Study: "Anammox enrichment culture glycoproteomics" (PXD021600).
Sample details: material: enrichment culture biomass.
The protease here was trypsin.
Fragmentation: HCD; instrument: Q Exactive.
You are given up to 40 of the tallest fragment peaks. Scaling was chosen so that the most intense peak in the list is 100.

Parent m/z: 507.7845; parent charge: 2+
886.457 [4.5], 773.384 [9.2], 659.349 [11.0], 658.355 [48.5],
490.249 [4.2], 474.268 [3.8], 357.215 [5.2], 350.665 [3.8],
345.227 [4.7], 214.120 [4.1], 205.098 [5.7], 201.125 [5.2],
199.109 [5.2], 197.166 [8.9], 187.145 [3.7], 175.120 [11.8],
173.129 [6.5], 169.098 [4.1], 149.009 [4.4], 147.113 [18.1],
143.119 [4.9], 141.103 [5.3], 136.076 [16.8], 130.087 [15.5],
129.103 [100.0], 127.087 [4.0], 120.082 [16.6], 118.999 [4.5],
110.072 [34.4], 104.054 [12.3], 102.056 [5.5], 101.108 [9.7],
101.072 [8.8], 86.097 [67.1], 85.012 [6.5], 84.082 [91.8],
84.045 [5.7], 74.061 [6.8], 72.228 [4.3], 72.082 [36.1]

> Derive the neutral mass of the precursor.
In daltons, 1013.554, from (m/z − 1.00728) × 2.

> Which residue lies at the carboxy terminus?
Arginine (R)

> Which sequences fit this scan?
KIDPSELGR
Match probability: 99%

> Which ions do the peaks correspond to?
84.08: immonium K-NH3, 86.10: immonium L/I, 658.36: y6, 175.12: y1, 101.11: a1, 773.38: y7, 84.05: immonium E-H2O, 102.06: immonium E, 357.22: b3, 345.23: y3, 474.27: y4

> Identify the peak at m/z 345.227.
m/z 345.227 corresponds to y3, i.e. the last 3 residues (LGR), charge 1+.

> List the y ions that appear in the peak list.
y1, y3, y4, y6 and y7.

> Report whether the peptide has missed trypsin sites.
1, on the C-terminal side of K1.

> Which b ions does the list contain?
b3.